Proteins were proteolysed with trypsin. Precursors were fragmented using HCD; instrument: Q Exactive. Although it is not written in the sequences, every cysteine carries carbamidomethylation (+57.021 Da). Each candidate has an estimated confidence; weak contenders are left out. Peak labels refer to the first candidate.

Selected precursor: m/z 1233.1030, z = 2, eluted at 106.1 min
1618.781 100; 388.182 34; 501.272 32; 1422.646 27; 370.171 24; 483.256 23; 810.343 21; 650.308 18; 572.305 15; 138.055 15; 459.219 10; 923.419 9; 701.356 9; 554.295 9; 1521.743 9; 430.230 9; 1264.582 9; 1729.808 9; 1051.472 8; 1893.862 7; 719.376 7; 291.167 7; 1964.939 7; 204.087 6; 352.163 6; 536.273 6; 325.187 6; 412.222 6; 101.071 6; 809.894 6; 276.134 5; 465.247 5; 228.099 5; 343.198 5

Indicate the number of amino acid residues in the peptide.
Residue count: 27.

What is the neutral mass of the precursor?
Applying (m/z − 1.00728) × 2 yields 2464.191 Da.

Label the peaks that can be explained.
101.071 imm(Q)
276.134 int. FQ
291.167 y3
325.187 int. QPV
343.198 int. SAIA
370.171 b5-H2O
388.182 b5
483.256 b6-H2O
501.272 b6
536.273 y6
554.295 b7-H2O
572.305 b7
650.308 y8
701.356 b8-H2O
719.376 b8
809.894 y18^2
810.343 y9
923.419 y10
1051.472 y11
1264.582 y14
1422.646 y16
1521.743 y17
1618.781 y18
1729.808 y19-NH3
1964.939 y21

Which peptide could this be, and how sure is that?
#1 AASSAIAFQPVGTGGVQLCGGGSTGSK (99%)

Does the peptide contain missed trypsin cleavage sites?
Zero.

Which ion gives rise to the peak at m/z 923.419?
m/z 923.419: y10, the last 10 residues (LCGGGSTGSK), charge 1+.

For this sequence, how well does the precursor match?
The theoretical m/z is 1233.1081, which gives an error of -4.1 ppm.